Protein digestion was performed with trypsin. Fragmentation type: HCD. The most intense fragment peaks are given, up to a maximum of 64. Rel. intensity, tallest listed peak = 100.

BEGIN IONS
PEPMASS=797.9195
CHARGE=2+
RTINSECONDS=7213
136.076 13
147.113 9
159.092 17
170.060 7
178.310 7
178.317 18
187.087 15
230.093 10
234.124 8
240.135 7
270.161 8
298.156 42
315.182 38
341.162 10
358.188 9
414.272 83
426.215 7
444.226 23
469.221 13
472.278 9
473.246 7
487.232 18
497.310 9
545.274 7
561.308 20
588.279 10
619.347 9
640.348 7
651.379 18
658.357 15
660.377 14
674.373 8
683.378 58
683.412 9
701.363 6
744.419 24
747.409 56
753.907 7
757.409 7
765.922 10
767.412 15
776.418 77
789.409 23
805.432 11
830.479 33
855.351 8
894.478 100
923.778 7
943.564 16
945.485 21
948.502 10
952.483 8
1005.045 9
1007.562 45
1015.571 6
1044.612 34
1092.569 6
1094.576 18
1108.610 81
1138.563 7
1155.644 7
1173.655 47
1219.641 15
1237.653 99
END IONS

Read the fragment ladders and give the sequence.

The precursor sits at m/z 797.9195 with charge 2+, so the neutral mass is 1593.824 Da.

We read the y series from the C-terminus, starting from water plus a proton (19.018):
y1 147.113: +128.095 = K
y 414.272: +267.159 = a gap (residues unknown)
y 561.308: +147.036 = M(+15.99)
y 660.377: +99.069 = V
y 747.409: +87.032 = S
y 894.478: +147.069 = F
y 1007.562: +113.084 = L/I
y 1108.610: +101.048 = T
y 1237.653: +129.043 = E
Taking the last y ion from MH+ leaves 357.18 = a gap (residues unknown)

Series: b; read from: N-terminus; start: a proton (1.007):
b 230.093: +229.086 = a gap that could be D + N
b 358.188: +128.095 = K
b 487.232: +129.044 = E
b 588.279: +101.047 = T
b 701.363: +113.084 = L/I

Together the steps give (229.086 Da)KETLFSVM[+15.9949](267.159 Da)K, with each open stretch written as its mass. Mass does not tell L from I, so L stands for either.

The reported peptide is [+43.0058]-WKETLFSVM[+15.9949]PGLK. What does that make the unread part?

Gap 229.086 -> [+43.0058]-W (229.085)
Gap 267.159 -> PGL (267.158)
Calculated mass 1593.823 Da; observed 1593.824 Da.

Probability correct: 90%
Assignments: 894.478 y8, 1237.653 y11, 414.272 y4, 1108.610 y10, 683.378 y12++, 747.409 y7, 1173.655 y11-CH4SO, 1007.562 y9, 1044.612 y10-CH4SO, 830.479 y8-CH4SO, 789.409 precursor-NH3++, 561.308 y5, 651.379 y12-CH4SO++, 487.232 b3, 159.092 imm. W, 943.564 y9-CH4SO, 1219.641 y11-H2O, 660.377 y6, 469.221 b3-H2O, 341.162 b2-NH3, 588.279 b4, 765.922 precursor-CH4SO++, 230.093 b1, 497.310 y5-CH4SO, 472.278 internal KETL, 683.412 y7-CH4SO, 358.188 b2, 147.113 y1, 674.373 y12-H2O++, 701.363 b5